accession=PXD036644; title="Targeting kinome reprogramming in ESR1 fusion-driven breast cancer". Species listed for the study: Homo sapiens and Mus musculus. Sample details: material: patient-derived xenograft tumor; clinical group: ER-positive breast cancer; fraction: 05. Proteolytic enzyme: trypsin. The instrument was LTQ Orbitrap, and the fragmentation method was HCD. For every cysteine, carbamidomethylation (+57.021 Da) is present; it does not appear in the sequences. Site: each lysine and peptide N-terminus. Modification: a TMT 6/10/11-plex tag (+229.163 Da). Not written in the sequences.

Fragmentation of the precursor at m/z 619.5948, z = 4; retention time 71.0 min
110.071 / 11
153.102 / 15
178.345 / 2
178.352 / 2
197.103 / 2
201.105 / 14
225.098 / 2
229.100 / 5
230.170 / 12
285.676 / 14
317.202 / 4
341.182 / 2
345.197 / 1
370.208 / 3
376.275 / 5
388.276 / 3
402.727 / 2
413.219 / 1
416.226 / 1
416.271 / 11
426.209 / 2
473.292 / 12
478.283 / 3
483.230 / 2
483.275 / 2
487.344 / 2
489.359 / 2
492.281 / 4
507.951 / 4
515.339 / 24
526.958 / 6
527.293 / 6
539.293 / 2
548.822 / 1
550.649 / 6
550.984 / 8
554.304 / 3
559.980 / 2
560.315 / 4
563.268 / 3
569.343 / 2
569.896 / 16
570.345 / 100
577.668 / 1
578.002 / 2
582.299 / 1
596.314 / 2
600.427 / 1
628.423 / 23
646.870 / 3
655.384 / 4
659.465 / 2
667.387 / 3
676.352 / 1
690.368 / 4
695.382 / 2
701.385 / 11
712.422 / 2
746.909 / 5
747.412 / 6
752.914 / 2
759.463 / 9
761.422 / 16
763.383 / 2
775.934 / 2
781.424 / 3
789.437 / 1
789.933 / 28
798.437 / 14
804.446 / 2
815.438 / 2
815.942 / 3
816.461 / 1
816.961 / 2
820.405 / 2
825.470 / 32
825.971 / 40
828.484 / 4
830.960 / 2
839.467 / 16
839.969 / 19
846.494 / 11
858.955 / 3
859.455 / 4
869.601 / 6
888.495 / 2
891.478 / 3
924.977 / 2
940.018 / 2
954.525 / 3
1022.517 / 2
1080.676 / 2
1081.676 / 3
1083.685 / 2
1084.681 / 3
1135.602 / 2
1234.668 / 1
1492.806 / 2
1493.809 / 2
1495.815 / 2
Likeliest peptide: SVVLMSHLGRPDGVPMPD[-18.0106]K
Confidence: 90%
Modifications: dehydration on D18
Intensity explained: 68%
Bonds covered: 16 of 18
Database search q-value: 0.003
Measured neutral mass: 2474.350 Da
Matched peaks:
- 376.275: y1
- 473.292: y2
- 570.345: y3
- 285.676: y3²⁺
- 701.385: y4
- 798.437: y5
- 954.525: y7
- 690.368: y11²⁺
- 1492.806: y12
- 746.909: y12²⁺
- 815.438: y13²⁺
- 858.955: y14²⁺
- 317.202: b1
- 416.271: b2
- 515.339: b3
- 628.423: b4
- 759.463: b5
- 846.494: b6
- 492.281: b7²⁺
- 548.822: b8²⁺
- 655.384: b10²⁺
- 761.422: b12²⁺
- 507.951: b12³⁺
- 789.933: b13²⁺
- 526.958: b13³⁺
- 839.467: b14²⁺
- 559.980: b14³⁺
- 828.484: b6-H2O
- 483.275: b7-H2O²⁺
- 646.870: b10-NH3²⁺
- 752.914: b12-NH3²⁺
- 830.960: b14-NH3²⁺
- 388.276: a2
- 487.344: a3
- 600.427: a4
- 197.103: internal SH-CO
- 201.105: internal PM-CO
- 225.098: internal SH
- 229.100: internal PM
- 426.209: internal GRPD
- 110.071: H immonium
- 230.170: whole tag
- 527.293: b13³⁺ iso1
- 560.315: b14³⁺ iso1
- 747.412: y12²⁺ iso1
- 815.942: y13²⁺ iso1
- 839.969: b14²⁺ iso1
- 859.455: y14²⁺ iso1
- 1493.809: y12 iso1